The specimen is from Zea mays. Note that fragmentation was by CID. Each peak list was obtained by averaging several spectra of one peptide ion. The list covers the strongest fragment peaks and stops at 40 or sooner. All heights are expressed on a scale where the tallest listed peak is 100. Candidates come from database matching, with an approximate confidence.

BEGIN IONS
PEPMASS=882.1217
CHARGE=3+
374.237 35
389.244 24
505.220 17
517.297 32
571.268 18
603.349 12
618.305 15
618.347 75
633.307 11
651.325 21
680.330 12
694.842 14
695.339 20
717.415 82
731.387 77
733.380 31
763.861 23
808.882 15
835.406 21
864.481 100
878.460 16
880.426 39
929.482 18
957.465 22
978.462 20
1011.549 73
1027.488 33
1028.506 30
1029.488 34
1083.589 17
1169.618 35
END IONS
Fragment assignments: 389.244 y(3); 517.297 y(4); 618.347 y(5); 717.415 y(6); 864.481 y(7); 1011.549 y(8); 1169.618 y(10); 957.465 y(18)++; 374.237 b(3); 731.387 b(6); 929.482 b(8); 505.220 int(FLDE); 571.268 int(PTSGLD)
Best candidate: LLFLDEPTSGLDSSSAFFVTQTLR
Conf.: very likely, 90%
Mods: none
Formula: C120H186N28O39